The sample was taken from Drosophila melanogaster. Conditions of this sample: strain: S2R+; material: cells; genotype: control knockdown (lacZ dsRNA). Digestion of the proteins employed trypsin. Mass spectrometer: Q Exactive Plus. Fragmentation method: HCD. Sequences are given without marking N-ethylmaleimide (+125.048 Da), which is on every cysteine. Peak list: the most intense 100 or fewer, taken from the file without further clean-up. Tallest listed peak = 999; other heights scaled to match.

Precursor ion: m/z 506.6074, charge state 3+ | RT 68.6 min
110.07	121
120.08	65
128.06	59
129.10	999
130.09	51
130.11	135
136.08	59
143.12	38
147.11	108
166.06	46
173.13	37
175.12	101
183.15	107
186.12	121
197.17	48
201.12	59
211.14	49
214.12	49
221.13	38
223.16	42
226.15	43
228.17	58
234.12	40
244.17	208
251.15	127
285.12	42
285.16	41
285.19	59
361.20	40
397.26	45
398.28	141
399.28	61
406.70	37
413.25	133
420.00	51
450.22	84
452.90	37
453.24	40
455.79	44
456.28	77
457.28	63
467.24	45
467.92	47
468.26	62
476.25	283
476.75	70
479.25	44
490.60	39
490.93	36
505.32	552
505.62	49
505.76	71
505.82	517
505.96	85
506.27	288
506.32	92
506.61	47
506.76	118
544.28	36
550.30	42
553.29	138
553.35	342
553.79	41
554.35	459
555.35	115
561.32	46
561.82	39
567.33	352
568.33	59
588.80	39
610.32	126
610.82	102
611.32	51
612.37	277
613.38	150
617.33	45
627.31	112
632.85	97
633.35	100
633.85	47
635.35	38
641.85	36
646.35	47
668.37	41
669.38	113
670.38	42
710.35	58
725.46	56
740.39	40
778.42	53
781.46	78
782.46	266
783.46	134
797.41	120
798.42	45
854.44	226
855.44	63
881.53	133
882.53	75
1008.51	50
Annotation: y1-H2O at 129.10 | b6 at 567.33 | y9++ at 476.25 | y8 at 854.44 | y11++ at 553.29 | y1-H2O iso1 at 130.11 | b4 at 413.25 | imm(H) at 110.07 | y7 at 797.41 | y5 at 627.31 | y1 at 147.11 | y9++ iso1 at 476.75 | y8 iso1 at 855.44 | b6 iso1 at 568.33 | b9 at 778.42 | y1-NH3 at 130.09 | y10 at 1008.51 | parent+++ at 506.61 | y9-H2O++ at 467.24 | y3 at 397.26 | y7 iso1 at 798.42 | b6-NH3 at 550.30 | int NVA at 285.16 | y11++ iso1 at 553.79 | y6 at 740.39 | b8++ at 361.20 | y12++ at 588.80 | y11-H2O++ at 544.28
Putative peptide: KNVAPGPGGLDDHLK
Conf.: 0.99
Next best: none in contention
Modifications: none; Matched intensity: 33%; Species: Drosophila melanogaster; Neutral mass: 1516.800 Da; Order taken from the database: K1-V3, H13-L14